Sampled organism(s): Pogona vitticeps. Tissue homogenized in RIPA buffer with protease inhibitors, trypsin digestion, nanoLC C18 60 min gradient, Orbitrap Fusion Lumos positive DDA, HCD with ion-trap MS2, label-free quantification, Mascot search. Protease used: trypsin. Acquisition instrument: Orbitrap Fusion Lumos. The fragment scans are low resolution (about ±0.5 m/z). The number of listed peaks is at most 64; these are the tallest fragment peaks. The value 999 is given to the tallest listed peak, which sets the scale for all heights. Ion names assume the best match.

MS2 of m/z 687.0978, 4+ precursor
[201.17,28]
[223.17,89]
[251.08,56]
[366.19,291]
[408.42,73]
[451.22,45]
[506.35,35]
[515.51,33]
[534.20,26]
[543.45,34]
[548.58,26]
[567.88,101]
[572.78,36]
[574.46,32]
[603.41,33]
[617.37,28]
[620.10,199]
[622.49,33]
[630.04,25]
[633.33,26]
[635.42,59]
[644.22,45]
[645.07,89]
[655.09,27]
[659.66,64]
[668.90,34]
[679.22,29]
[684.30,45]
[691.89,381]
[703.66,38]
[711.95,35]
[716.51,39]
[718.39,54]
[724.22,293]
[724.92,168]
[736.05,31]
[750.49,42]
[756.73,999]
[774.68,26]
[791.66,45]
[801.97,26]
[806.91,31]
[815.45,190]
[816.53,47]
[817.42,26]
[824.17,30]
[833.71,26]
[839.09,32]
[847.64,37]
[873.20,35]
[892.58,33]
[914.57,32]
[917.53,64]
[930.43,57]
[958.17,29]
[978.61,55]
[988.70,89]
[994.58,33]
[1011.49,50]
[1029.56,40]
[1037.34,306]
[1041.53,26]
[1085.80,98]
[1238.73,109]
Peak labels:
mz,ion
223.17,a2+
251.08,b2+
366.19,b3+
451.22,a4+
574.46,y5+
620.10,y10++
691.89,y17+++
724.22,y18+++
724.92,b18+++
756.73,y19+++
815.45,y7+
816.53,y7+ iso1
978.61,y8+
988.70,y16++
1037.34,y17++
1085.80,y18++
1238.73,y10+
Assignment: SYDIPPPPMDEKHPYYQIISKAR
Est. probability: 99%
Theoretical neutral mass: 2744.3632 Da
Intensity explained: 65%
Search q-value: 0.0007
Protein match: Phosphoglycerate mutase (PGAM2, A0A6J0UGJ9)
Protein positions: 118-140
Species: Pogona vitticeps